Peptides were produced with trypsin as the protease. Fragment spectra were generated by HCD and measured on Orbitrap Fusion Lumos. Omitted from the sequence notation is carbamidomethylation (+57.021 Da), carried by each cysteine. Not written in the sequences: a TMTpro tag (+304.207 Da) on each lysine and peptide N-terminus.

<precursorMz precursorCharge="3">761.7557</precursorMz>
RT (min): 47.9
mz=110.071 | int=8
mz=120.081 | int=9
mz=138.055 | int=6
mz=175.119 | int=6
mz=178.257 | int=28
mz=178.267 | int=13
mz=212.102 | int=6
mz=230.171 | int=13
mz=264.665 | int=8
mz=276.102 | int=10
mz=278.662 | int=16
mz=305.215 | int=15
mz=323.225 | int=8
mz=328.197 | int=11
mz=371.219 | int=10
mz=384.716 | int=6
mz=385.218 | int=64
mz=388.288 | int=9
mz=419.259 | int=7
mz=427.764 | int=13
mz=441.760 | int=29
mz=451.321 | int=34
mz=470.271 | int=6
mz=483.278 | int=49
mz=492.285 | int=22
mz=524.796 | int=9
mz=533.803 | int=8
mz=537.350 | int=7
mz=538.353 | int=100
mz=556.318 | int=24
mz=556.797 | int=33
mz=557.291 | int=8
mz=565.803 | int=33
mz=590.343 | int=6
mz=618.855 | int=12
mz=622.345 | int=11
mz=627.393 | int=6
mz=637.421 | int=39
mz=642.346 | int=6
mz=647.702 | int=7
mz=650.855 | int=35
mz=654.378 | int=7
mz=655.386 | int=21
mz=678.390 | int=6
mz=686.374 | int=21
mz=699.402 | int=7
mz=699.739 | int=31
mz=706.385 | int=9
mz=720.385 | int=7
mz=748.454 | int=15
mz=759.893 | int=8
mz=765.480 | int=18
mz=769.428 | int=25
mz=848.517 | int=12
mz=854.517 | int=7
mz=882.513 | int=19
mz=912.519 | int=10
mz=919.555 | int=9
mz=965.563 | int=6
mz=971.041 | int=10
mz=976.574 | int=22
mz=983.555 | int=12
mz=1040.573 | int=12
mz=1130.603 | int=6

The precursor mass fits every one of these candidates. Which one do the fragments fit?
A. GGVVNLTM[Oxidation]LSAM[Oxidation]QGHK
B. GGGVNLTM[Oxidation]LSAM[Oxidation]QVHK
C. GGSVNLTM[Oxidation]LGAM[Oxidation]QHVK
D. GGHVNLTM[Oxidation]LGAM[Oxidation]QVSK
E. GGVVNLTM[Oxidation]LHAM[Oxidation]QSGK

D fits best. Totals of matched b and y ions: 2 for A, 2 for B, 2 for C, 23 for D and 2 for E.

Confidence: 99%
Fragment assignments:
| m/z | ion |
|---|---|
| 110.071 | immonium H |
| 276.102 | int. M[Oxidation]Q |
| 278.662 | b3++ |
| 305.215 | tag ion |
| 328.197 | b4++ |
| 385.218 | b5++ |
| 419.259 | b2 |
| 441.760 | b6++ |
| 451.321 | y1 |
| 483.278 | b7-H2O++ |
| 492.285 | b7++ |
| 538.353 | y2 |
| 556.318 | b3 |
| 556.797 | b8-H2O++ |
| 557.291 | b8-NH3++ |
| 565.803 | b8++ |
| 622.345 | b9++ |
| 627.393 | a4 |
| 637.421 | y3 |
| 642.346 | b10-NH3++ |
| 650.855 | b10++ |
| 655.386 | b4 |
| 686.374 | b11++ |
| 748.454 | y4-NH3 |
| 759.893 | b12++ |
| 765.480 | y4 |
| 769.428 | b5 |
| 848.517 | y5-CH4SO |
| 854.517 | a6 |
| 882.513 | b6 |
| 912.519 | y5 |
| 919.555 | y6-CH4SO |
| 976.574 | y7-CH4SO |
| 983.555 | b7 |
| 1040.573 | y7 |
| 1130.603 | b8 |